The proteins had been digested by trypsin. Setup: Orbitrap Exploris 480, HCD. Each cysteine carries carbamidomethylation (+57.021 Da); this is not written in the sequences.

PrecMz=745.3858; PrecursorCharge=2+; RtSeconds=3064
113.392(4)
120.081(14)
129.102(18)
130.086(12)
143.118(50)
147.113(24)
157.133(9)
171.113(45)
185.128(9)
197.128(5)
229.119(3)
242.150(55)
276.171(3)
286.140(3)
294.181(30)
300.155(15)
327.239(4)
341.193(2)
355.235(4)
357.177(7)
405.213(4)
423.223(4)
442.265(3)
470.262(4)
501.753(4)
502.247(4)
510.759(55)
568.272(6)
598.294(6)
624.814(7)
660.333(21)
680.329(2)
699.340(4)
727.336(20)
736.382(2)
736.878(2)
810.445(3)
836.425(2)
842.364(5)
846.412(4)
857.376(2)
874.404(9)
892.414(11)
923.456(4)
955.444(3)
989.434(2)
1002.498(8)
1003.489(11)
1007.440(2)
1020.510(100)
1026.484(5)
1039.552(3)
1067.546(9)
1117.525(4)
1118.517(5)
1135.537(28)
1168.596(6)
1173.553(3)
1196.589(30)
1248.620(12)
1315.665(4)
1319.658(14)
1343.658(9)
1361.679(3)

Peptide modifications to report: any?
None.

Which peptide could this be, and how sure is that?
GIALDPSRQEEFK, probability 0.99

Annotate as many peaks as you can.
immonium F	120.081
y1-H2O	129.102
y1-NH3	130.086
a2	143.118
y1	147.113
int(IA-CO)	157.133
b2	171.113
int(IA)	185.128
int(LD)	229.119
b3	242.150
y2-H2O	276.171
y2	294.181
int(ALD)	300.155
a4	327.239
int(PSR)	341.193
b4	355.235
y3-H2O	405.213
y3	423.223
a5	442.265
b5	470.262
y8-H2O++	501.753
y8-NH3++	502.247
y8++	510.759
y9++	568.272
int(PSRQE)	598.294
y10++	624.814
y11++	660.333
y5	680.329
int(PSRQEE)	727.336
p-H2O++	736.382
p-NH3++	736.878
b8	810.445
y6	836.425
y7	923.456
y8-H2O	1002.498
y8-NH3	1003.489
y8	1020.510
a10	1039.552
b10	1067.546
y9-H2O	1117.525
y9-NH3	1118.517
y9	1135.537
a11	1168.596
b11	1196.589
y10	1248.620
a12	1315.665
y11	1319.658
b12	1343.658